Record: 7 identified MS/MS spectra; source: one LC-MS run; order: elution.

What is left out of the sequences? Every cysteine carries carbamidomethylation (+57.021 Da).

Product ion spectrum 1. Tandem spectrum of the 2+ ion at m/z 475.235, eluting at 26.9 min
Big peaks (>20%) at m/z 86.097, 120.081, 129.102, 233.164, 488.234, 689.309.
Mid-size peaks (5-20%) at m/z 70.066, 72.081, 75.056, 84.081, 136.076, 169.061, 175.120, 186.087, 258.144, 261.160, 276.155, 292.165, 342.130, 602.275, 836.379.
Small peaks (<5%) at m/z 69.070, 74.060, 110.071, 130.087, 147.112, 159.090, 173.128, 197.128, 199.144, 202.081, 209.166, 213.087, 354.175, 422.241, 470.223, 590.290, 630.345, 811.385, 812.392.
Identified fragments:
147.11,y1 +K
276.16,y2 +E
488.23,y4 +PD
602.28,y5 +N
689.31,y6 +S
836.38,y7 +F
261.16,b2 +IF
129.10,y1-H2O
130.09,y1-NH3
258.14,y2-H2O
470.22,y4-H2O
233.16,a2
202.08,internal-SN
213.09,internal-PD
342.13,internal-PDE
70.07,Imm-P
84.08,Imm-K-NH3
86.10,Imm-L/I
120.08,Imm-F
Peptide matches:
#1 IFSNPDEK - confident

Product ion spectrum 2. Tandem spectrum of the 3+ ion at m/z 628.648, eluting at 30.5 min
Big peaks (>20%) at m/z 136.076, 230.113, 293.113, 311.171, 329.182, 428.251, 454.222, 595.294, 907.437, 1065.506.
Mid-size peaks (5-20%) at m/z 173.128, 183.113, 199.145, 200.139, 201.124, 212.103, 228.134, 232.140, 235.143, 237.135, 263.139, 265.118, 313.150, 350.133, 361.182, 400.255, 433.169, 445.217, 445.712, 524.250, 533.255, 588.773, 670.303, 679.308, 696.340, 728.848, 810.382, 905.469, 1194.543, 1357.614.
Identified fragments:
232.14,y2 +GR
361.18,y3 +E
595.29,y5 +PH
696.34,y6 +T
810.38,y7 +N
907.44,y8 +P
454.22,y8++
1065.51,y10 +GT
533.26,y10++
1194.54,y11 +E
1357.61,y12 +Y
679.31,y12++
728.85,y13++ +V
201.12,b2 +VT
329.18,b3 +Q
428.25,b4 +V
445.22,y8-H2O++
445.71,y8-NH3++
524.25,y10-H2O++
588.77,y11-H2O++
670.30,y12-H2O++
183.11,b2-H2O
311.17,b3-H2O
173.13,a2
400.26,a4
199.15,internal-VV
200.14,internal-QV-CO
212.10,internal-PN
228.13,internal-QV
230.11,internal-TQ
235.14,internal-VY-CO
263.14,internal-VY
265.12,internal-YE-CO
293.11,internal-YE
313.15,internal-TPN
350.13,internal-YEG
136.08,Imm-Y
Peptide matches:
#1 VTQVVYEGTPNTPHEGR - confident

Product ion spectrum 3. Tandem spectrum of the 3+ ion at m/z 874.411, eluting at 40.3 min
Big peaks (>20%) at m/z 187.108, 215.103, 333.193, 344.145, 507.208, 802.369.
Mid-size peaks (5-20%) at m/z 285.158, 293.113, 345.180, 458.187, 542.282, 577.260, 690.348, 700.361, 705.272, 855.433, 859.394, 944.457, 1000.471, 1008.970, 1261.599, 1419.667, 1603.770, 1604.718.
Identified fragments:
855.43,y8
1261.60,y11 +DYQ
1419.67,y13 +SA
802.37,y15++ +PS
859.39,y16++ +N
944.46,y18++ +GL
215.10,b2 +DV
344.15,b3 +E
507.21,b4 +Y
1000.47,b9-H2O
187.11,a2
285.16,internal-VQG
293.11,internal-EY
458.19,internal-PSSAD
Peptide matches:
#1 DVEYVQGLNPSSADYQGSDHAQLK - probable

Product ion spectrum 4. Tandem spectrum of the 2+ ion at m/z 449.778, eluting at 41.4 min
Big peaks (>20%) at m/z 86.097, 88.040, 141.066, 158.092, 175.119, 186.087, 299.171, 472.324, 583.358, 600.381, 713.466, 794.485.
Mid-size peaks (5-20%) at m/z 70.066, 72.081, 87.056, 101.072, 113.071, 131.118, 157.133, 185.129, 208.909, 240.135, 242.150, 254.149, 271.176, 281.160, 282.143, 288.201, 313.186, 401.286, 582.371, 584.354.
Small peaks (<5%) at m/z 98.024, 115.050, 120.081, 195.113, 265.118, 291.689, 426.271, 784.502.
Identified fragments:
175.12,y1 +R
288.20,y2 +I
401.29,y3 +L
472.32,y4 +A
600.38,y5 +Q
713.47,y6 +L
784.50,y7 +A
186.09,b2 +NA
299.17,b3 +L
583.36,y5-NH3
281.16,b3-H2O
282.14,b3-NH3
87.06,a1
158.09,a2
271.18,a3
157.13,internal-AL-CO
185.13,internal-AL
242.15,internal-LQ
313.19,internal-ALQ
426.27,internal-LQAL
86.10,Imm-L/I
101.07,Imm-Q
Peptide matches:
#1 NALQALIR - confident

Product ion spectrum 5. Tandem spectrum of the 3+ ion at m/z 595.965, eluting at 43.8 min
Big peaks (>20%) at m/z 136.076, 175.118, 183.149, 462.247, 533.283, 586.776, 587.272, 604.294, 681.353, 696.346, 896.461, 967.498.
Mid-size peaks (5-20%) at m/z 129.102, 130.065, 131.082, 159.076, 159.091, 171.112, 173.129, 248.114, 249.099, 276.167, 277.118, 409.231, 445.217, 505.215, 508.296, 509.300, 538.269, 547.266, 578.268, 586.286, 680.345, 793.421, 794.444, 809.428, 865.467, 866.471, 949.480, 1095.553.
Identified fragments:
175.12,y1 +R
409.23,y3 +PH
508.30,y4 +V
680.35,y6 +GD
159.08,b2 +GT
131.08,a2
Peptide matches:
#1 GTSAFEVTEALGDVPHR - probable
Another precursor seems to contribute: QHQQGKPTSTNPIASIYAWTR, 4+, precursor 596.81. Ions: y2 276.17, y3 462.25, y4 533.28, y5 696.35, y6 809.43, y7 896.46, y8 967.50

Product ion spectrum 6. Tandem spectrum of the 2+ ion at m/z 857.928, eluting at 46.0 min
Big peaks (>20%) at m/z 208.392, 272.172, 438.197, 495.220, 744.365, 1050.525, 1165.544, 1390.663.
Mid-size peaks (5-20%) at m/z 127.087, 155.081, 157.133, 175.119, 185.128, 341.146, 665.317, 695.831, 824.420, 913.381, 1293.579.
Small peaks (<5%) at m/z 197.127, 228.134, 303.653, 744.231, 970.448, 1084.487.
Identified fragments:
175.12,y1 +R
824.42,y6
1050.53,y8 +PE
1165.54,y9 +D
1390.66,y11 +PQ
695.83,y11++
744.37,y12++ +P
228.13,b3 +VAG
665.32,b7
970.45,b10-H2O
127.09,internal-GP-CO
155.08,internal-GP
341.15,internal-PQD
438.20,internal-PPQD
Peptide matches:
#1 VAGPPQDPEPFEYLR - probable

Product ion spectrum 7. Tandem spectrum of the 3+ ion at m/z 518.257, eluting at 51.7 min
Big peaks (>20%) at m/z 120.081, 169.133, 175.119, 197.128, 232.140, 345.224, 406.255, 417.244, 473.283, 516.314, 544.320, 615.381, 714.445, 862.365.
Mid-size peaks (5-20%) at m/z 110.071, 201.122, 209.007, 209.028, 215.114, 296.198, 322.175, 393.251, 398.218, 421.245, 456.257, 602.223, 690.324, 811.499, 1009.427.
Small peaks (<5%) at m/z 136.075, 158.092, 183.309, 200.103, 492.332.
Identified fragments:
175.12,y1 +R
232.14,y2 +G
345.22,y3 +I
473.28,y4 +Q
544.32,y5 +A
398.22,b3 +FIH
690.32,b5 +YE
862.37,b7 +GD
158.09,y1-NH3
215.11,y2-NH3
456.26,y4-NH3
200.10,internal-AQ
110.07,Imm-H
120.08,Imm-F
136.08,Imm-Y
Peptide matches:
#1 FIHYEGDFAQIGR - confident

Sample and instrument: The sample material stems from Amycolatopsis mediterranei S699. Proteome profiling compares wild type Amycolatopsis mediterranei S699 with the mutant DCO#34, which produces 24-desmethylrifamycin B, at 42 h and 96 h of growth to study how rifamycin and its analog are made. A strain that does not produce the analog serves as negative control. Conditions of this sample: material: cells. Protein cleavage by trypsin. MS/MS acquired on Q Exactive.